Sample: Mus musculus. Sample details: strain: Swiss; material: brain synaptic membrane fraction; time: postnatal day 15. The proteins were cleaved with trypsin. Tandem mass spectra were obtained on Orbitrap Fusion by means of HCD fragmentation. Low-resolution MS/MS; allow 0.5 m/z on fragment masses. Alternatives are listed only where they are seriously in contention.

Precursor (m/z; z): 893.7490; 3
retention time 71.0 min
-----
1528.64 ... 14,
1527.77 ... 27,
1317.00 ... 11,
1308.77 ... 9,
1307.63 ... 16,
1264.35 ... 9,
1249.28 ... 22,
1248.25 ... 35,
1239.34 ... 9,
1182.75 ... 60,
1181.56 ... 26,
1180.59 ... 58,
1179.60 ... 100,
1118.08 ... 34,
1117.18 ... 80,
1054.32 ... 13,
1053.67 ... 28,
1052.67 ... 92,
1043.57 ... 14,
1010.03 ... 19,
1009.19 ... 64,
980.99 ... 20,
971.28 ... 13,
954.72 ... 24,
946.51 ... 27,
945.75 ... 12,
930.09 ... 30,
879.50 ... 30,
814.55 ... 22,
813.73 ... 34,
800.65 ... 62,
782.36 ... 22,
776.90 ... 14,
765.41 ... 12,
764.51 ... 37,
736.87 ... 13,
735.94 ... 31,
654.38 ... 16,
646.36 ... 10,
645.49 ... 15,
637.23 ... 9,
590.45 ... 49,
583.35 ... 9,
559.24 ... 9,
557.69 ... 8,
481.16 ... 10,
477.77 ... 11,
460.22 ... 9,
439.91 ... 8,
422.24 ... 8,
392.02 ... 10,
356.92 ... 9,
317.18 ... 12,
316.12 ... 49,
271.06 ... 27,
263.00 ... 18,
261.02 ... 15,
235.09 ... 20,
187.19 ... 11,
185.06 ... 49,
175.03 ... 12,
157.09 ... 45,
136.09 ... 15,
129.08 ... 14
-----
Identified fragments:
| m/z | ion |
|---|---|
| 175.03 | y1 |
| 235.09 | y3++ |
| 583.35 | y4 |
| 654.38 | y5 |
| 782.36 | y6 |
| 392.02 | y6++ |
| 954.72 | y8 |
| 477.77 | y8++ |
| 1179.60 | y10 |
| 590.45 | y10++ |
| 1307.63 | y11 |
| 735.94 | y12++ |
| 1527.77 | y13 |
| 764.51 | y13++ |
| 813.73 | y14++ |
| 879.50 | y15++ |
| 930.09 | y16++ |
| 1009.19 | y18++ |
| 1052.67 | y19++ |
| 1117.18 | y20++ |
| 1182.75 | y21++ |
| 1248.25 | y22++ |
| 185.06 | b2 |
| 316.12 | b3 |
| 637.23 | y5-NH3 |
| 1043.57 | y19-H2O++ |
| 157.09 | a2 or y1-H2O |
| 136.09 | immonium Y |
| 1180.59 | y10 M+1 |
| 1308.77 | y11 M+1 |
| 1528.64 | y13 M+1 |
Assignment: ALMMESGTTMVGYQPQGDKANFFR
Match confidence: high
Modifications: none; Elemental formula: C116H179N31O36S3; Theoretical neutral mass: 2678.2291 Da; Share of listed intensity explained: 66%; Backbone bonds with an ion: 18 of 23; From protein: Glutamate decarboxylase 1 (Gad1, P48318); Location: 543-566; Taxon: Mus musculus; Order not fixed by the main ion series: A1-L2, G7-T8, P15-Q16, G17-D18